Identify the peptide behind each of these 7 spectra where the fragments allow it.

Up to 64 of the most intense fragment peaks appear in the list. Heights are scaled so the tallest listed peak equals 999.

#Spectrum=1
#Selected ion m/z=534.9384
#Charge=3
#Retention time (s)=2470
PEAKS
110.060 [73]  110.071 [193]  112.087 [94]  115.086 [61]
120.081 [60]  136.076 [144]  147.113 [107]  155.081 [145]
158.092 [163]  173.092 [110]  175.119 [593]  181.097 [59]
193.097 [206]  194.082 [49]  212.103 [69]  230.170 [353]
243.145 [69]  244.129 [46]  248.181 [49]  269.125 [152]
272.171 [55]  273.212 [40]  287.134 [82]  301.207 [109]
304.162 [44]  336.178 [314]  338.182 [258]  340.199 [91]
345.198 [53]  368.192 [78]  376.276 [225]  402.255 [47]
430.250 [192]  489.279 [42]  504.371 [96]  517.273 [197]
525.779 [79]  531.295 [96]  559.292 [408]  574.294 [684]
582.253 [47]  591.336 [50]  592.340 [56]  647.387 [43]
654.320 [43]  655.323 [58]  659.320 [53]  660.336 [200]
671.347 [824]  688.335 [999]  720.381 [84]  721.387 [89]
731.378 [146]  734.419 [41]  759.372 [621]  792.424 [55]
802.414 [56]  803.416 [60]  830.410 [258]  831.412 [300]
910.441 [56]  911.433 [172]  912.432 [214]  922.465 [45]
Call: [+229.1629]-AEEEAATPGGGVER via the M+1 peak, 99%
Modified residues: a TMT 6/10/11-plex tag on the N-terminus
Formula: C63[13C]4H109N18[15N]O26
Calculated monoisotopic mass: 1600.7896 Da
Matched intensity: 72%
Protein match: Sal-like protein 2 (SALL2, Q9Y467)
Order taken from the database: G10-V12
Fragment matches: 112.087 (immonium R-NH3), 155.081 (internal-PG), 158.092 (y1-NH3), 173.092 (internal-AT), 175.119 (y1), 212.103 (internal-PGG), 230.170 (intact tag), 244.129 (internal-AAT), 269.125 (internal-PGGG), 273.212 (a1), 287.134 (y2-NH3), 301.207 (b1), 304.162 (y2), 336.178 (y7++), 368.192 (internal-PGGGV), 402.255 (a2), 430.250 (b2), 517.273 (y5), 531.295 (a3), 559.292 (b3), 574.294 (y6), 654.320 (y7-NH3), 655.323 (y7-NH3 isotope), 660.336 (a4), 671.347 (y7), 688.335 (b4), 731.378 (a5), 759.372 (b5), 802.414 (a6), 803.416 (a6 isotope), 830.410 (b6), 831.412 (b6 isotope)

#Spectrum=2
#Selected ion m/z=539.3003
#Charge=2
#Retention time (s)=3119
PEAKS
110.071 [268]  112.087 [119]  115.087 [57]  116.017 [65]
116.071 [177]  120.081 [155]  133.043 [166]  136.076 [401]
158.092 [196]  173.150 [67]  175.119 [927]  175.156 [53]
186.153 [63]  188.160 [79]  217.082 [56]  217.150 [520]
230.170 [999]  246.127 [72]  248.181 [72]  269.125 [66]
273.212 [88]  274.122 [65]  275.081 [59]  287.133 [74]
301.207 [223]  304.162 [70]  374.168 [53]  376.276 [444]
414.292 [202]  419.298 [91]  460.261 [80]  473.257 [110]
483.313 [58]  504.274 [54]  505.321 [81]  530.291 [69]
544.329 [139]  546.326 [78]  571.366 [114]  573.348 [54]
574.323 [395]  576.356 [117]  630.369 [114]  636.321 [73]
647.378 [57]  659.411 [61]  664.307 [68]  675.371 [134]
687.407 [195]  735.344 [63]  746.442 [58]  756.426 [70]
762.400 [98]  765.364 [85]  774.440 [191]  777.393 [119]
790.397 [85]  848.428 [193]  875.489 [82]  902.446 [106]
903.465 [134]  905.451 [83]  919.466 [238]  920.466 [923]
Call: [+229.1629]-ALC[+57.0215]LSER, 99%
Modified residues: a TMT 6/10/11-plex tag on the N-terminus and carbamidomethylation on C3
Formula: C42[13C]4H81N12[15N]O14S
Calculated monoisotopic mass: 1076.5851 Da
Precursor mass error: +0.9 ppm
Matched intensity: 43%
Termini: one end was not made by the enzyme
Order taken from the database: none
Fragment matches: 112.087 (immonium R-NH3), 133.043 (immonium C(cam)), 158.092 (y1-NH3), 175.119 (y1), 230.170 (intact tag), 273.212 (a1), 287.133 (y2-NH3), 301.207 (b1), 304.162 (y2), 374.168 (y3-NH3), 414.292 (b2), 504.274 (y4), 530.291 (precursor-H2O++), 546.326 (a3), 574.323 (b3), 659.411 (a4), 664.307 (y5), 687.407 (b4), 746.442 (a5), 756.426 (b5-H2O), 774.440 (b5), 777.393 (y6)

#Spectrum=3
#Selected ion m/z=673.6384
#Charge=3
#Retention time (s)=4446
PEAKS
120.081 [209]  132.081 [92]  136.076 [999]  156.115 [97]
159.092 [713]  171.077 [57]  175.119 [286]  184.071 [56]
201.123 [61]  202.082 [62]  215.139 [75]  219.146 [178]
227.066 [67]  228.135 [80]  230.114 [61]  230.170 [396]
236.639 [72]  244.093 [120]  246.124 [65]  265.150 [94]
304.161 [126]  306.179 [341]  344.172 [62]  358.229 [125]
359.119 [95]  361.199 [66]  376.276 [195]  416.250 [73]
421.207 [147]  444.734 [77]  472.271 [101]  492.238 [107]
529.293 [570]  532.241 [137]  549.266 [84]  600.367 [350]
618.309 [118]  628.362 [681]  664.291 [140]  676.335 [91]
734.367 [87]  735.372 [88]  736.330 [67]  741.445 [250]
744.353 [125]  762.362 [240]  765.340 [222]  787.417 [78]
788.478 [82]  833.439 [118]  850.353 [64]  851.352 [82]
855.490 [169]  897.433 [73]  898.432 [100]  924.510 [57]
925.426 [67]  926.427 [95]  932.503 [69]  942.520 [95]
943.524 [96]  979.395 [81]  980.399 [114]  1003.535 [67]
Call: [+229.1629]-WSDGSYLEDQDMWR via the M+2 peak, 99%
Modified residues: a TMT 6/10/11-plex tag on the N-terminus
Formula: C86[13C]4H126N21[15N]O29S
Calculated monoisotopic mass: 2015.8886 Da
Matched intensity: 42%
Protein match: Beta-galactosidase (lacZ, P00722)
Order taken from the database: S2-D3, G4-S5, D9-D11
Fragment matches: 136.076 (immonium Y), 159.092 (immonium W), 175.119 (y1), 230.170 (intact tag), 344.172 (y2-NH3), 359.119 (internal-DQD), 361.199 (y2), 416.250 (b1), 421.207 (internal-GSYL), 492.238 (y3), 618.309 (b3), 734.367 (a5), 735.372 (a5 isotope), 744.353 (b5-H2O), 762.362 (b5), 850.353 (y6), 851.352 (y6 isotope), 897.433 (a6), 898.432 (a6 isotope), 925.426 (b6), 926.427 (b6 isotope), 979.395 (y7), 980.399 (y7 isotope)

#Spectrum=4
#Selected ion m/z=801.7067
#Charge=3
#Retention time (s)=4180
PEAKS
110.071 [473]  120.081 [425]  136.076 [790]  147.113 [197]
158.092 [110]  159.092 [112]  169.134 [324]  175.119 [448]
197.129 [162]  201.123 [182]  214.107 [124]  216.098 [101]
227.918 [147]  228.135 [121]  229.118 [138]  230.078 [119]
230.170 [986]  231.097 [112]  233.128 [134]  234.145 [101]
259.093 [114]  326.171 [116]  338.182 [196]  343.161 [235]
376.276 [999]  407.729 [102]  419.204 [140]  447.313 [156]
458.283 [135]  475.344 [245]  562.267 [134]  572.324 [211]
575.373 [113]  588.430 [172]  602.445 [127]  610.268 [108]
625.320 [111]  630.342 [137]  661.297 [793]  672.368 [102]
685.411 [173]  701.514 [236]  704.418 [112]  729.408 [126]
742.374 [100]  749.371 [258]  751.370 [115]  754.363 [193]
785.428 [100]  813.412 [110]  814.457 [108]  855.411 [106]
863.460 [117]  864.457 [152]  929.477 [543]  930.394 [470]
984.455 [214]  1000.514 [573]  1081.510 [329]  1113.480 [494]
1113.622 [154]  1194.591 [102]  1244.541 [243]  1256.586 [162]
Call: [+229.1629]-TMYETEEM[+15.9949]VIPGDPEEMR via the M+1 peak, 75%
Fragment matches: 136.076 (immonium Y), 158.092 (y1-NH3), 175.119 (y1), 230.170 (intact tag), 625.320 (b3), 661.297 (y5), 754.363 (b4), 855.411 (b5), 930.394 (y8), 984.455 (b6)

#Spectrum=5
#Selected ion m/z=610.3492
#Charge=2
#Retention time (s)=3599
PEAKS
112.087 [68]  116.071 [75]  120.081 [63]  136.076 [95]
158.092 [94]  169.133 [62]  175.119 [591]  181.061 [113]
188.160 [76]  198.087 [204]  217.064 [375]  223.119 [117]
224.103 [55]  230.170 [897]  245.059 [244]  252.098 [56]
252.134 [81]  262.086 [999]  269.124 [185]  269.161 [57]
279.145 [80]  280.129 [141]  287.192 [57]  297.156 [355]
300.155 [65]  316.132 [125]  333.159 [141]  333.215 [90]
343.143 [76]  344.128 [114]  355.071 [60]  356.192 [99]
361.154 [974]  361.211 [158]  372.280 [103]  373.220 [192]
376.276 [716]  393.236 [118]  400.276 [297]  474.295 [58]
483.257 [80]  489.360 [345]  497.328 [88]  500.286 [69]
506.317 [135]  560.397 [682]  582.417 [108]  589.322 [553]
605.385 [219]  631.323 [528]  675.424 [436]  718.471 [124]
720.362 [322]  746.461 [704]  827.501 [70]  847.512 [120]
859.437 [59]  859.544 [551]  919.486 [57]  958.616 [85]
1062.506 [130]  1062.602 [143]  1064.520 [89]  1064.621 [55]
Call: M[+15.9949]NVLADALK[+229.1629], 99%
Modified residues: oxidation on M1 and a TMT 6/10/11-plex tag on K9
Formula: C50[13C]4H95N12[15N]O16S
Calculated monoisotopic mass: 1218.6845 Da
Precursor mass error: -0.5 ppm
Matched intensity: 53%
Protein match: Small ribosomal subunit protein uS8 (RPS15A, P62244)
Order taken from the database: M1-N2
Fragment matches: 198.087 (b2-CH4SO), 230.170 (intact tag), 245.059 (b2-NH3), 262.086 (b2), 297.156 (b3-CH4SO), 300.155 (internal-LAD), 333.159 (a3), 343.143 (b3-H2O), 344.128 (b3-NH3), 361.154 (b3), 376.276 (y1), 489.360 (y2), 560.397 (y3), 675.424 (y4), 746.461 (y5), 859.544 (y6), 958.616 (y7)

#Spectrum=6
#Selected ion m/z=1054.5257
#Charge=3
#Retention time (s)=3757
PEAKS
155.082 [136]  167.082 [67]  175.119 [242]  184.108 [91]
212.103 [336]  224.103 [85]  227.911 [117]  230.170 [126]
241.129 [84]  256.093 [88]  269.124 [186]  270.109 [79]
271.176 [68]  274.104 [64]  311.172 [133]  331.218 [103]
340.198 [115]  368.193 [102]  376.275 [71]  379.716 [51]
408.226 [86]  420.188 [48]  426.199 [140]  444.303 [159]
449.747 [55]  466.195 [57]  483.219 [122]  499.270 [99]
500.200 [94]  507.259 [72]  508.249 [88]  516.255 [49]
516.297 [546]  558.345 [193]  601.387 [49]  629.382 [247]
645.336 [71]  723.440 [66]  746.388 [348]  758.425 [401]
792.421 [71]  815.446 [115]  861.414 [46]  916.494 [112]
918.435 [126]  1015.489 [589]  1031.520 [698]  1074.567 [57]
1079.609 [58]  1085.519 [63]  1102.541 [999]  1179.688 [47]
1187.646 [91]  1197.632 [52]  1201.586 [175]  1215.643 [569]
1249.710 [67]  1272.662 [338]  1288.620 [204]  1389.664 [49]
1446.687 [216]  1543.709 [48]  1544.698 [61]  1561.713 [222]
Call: [+229.1629]-TLNAEGTDALGP[+15.9949]NVDGTSVSPGDTEPMIR via the M+2 peak, 90%
Modified residues: a TMT 6/10/11-plex tag on the N-terminus and oxidation on P12
Formula: C128[13C]4H216N35[15N]O51S
Calculated monoisotopic mass: 3158.5240 Da
Matched intensity: 66%
Protein match: Cytospin-B (SPECC1, Q5M775)
Order taken from the database: A9-L10, P12-V14, V19-S20, P26-I28
Fragment matches: 155.082 (internal-PG), 175.119 (y1), 230.170 (intact tag), 256.093 (internal-GTD-H2O), 270.109 (internal-PGD), 271.176 (y2-NH3), 274.104 (internal-GTD), 331.218 (b1), 444.303 (b2), 499.270 (y4-NH3), 500.200 (internal-PGDTE), 508.249 (y9++), 516.297 (y4), 558.345 (b3), 601.387 (a4), 629.382 (b4), 645.336 (y5), 746.388 (y6), 758.425 (b5), 815.446 (b6), 861.414 (y7), 916.494 (b7), 918.435 (y8), 1015.489 (y9), 1031.520 (b8), 1187.646 (a10), 1197.632 (b10-H2O), 1201.586 (y11), 1215.643 (b10), 1272.662 (b11), 1288.620 (y12), 1389.664 (y13), 1446.687 (y14), 1543.709 (y15-H2O), 1544.698 (y15-NH3), 1561.713 (y15)

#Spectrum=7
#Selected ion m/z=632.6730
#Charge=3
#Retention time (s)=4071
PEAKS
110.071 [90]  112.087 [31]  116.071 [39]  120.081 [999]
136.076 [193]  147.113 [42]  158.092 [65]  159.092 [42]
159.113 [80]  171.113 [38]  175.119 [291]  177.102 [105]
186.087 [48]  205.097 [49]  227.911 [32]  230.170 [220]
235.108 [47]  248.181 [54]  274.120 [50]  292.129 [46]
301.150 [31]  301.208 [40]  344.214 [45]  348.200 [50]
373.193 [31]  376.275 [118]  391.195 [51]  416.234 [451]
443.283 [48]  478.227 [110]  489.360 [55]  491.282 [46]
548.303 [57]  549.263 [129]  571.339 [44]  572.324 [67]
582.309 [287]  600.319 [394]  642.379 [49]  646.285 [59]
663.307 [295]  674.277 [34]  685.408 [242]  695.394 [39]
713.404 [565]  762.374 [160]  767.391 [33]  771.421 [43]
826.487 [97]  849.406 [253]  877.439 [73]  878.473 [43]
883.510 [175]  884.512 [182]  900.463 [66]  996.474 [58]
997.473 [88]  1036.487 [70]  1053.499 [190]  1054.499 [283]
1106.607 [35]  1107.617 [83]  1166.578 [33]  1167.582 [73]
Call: [+229.1629]-RNLDLENDILYMR via the M+2 peak, 90%
Modified residues: a TMT 6/10/11-plex tag on the N-terminus
Formula: C79[13C]4H137N22[15N]O25S
Calculated monoisotopic mass: 1892.9981 Da
Matched intensity: 35%
Protein match: Centrosomal protein of 290 kDa (CEP290, O15078)
Order taken from the database: R1-D4, E6-D8, Y11-M12
Fragment matches: 112.087 (immonium R-NH3), 136.076 (immonium Y), 158.092 (y1-NH3), 175.119 (y1), 230.170 (intact tag), 348.200 (y5++), 582.309 (y4), 600.319 (b8++), 695.394 (y5), 713.404 (b10++), 1036.487 (y8-NH3), 1053.499 (y8), 1054.499 (y8 isotope), 1166.578 (y9), 1167.582 (y9 isotope)

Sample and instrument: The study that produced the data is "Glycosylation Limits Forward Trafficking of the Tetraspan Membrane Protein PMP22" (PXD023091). Sample from Homo sapiens. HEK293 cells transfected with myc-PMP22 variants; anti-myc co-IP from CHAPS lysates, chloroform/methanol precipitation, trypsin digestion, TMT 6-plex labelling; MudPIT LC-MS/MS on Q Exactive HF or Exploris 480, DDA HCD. Experimental condition: strain: HEK293; material: cell lysate; treatment: anti-myc co-immunoprecipitation (PMP22 bait); extract: anti-myc immunoprecipitate; method: TMT 6-plex, MudPIT LC-MS/MS. The protein sample was treated with trypsin for digestion. Method used for fragmentation: HCD.